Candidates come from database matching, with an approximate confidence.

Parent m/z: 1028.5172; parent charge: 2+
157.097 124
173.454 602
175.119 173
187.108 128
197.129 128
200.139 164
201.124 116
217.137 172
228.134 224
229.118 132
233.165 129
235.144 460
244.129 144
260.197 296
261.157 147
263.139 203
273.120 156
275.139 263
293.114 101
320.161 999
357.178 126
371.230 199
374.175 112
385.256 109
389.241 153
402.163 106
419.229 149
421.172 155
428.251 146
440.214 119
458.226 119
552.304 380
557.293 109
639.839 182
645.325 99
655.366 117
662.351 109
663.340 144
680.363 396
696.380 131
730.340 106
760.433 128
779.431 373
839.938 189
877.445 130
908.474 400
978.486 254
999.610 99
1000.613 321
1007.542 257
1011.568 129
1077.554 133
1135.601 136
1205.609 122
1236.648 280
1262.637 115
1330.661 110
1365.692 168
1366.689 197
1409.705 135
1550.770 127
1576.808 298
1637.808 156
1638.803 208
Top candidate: GVYVSGQETQVEVQYELK
Estimated confidence: confident
Chemical formula: C91H142N22O32; Monoisotopic mass: 2055.0161 Da; Mass error: +1.8 ppm; Matched intensity: 48%; Residues whose order the peaks leave open: G1-V2, G6-Q7, L17-K18
Explained peaks:
| m/z | ion |
|---|---|
| 157.097 | b2 |
| 244.129 | internal VSG |
| 260.197 | y2 |
| 273.120 | internal SGQ |
| 320.161 | b3 |
| 357.178 | internal QVE |
| 371.230 | y3-H2O |
| 389.241 | y3 |
| 402.163 | internal SGQE |
| 419.229 | b4 |
| 421.172 | internal QYE |
| 458.226 | internal ETQV |
| 552.304 | y4 |
| 662.351 | y5-H2O |
| 663.340 | y5-NH3 |
| 680.363 | y5 |
| 779.431 | y6 |
| 908.474 | y7 |
| 1007.542 | y8 |
| 1135.601 | y9 |
| 1236.648 | y10 |
| 1365.692 | y11 |
| 1366.689 | y11 iso1 |
| 1550.770 | y13 |
| 1637.808 | y14 |
| 1638.803 | y14 iso1 |

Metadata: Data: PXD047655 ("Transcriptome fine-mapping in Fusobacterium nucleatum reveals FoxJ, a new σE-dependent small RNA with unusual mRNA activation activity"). The sample comes from Fusobacterium nucleatum subsp. nucleatum ATCC 23726. Conditions of this sample: strain: ATCC 23726; material: cells; genome: NZ_CP028109.1. Proteolysis: trypsin. Measured on Orbitrap Fusion (HCD).